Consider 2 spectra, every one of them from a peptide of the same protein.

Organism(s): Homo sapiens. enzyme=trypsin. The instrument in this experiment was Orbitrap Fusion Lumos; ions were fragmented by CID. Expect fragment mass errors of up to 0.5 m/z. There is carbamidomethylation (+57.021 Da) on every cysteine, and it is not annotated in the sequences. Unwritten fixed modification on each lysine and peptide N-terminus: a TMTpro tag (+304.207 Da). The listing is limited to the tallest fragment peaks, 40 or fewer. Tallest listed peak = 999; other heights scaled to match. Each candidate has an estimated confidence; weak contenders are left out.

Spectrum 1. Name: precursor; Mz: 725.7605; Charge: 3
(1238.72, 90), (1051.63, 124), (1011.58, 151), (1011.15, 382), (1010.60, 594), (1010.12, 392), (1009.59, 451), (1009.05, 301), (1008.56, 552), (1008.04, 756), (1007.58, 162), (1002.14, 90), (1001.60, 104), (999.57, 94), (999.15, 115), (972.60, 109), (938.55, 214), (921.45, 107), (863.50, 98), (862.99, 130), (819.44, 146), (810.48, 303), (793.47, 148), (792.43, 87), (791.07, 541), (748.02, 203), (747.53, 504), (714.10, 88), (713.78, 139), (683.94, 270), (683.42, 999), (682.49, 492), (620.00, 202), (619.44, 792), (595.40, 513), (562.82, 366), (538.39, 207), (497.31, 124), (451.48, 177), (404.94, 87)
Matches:
- KAANMLQQSGSK | 0.99
Assignments: 404.94 (b2²⁺), 451.48 (y1), 497.31 (b4²⁺), 538.39 (y2), 562.82 (b5²⁺), 595.40 (y3), 619.44 (b6²⁺), 682.49 (y4), 683.42 (b7²⁺), 747.53 (b8²⁺), 791.07 (b9²⁺), 792.43 (y5-H2O), 793.47 (y5-NH3), 810.48 (y5), 819.44 (b10²⁺), 862.99 (b11²⁺), 938.55 (y6), 1051.63 (y7)

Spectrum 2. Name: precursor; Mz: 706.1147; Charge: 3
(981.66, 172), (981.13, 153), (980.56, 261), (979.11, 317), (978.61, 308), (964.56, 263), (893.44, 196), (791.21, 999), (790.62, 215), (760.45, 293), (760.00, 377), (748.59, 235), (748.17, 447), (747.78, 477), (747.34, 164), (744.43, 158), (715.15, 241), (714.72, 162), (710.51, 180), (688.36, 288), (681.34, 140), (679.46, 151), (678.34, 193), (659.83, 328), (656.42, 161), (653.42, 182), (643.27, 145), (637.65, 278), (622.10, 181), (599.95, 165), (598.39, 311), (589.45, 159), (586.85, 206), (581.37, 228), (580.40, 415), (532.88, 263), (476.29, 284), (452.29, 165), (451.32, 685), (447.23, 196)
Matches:
- VKDILQNVFK | 0.99
Assignments: 451.32 (y1), 452.29 (y1 M+1), 476.29 (b3²⁺), 532.88 (b4²⁺), 580.40 (y2-H2O or b5-H2O²⁺), 589.45 (b5²⁺), 598.39 (y2), 653.42 (b6²⁺), 710.51 (b7²⁺), 760.00 (b8²⁺)

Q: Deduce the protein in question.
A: ATP-dependent DNA helicase Q1 (RECQL, P46063).

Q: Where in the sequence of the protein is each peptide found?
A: VKDILQNVFK (79-88), KAANMLQQSGSK (626-637).

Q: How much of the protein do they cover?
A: The peptides cover 22 of the 649 residues, i.e. 3%.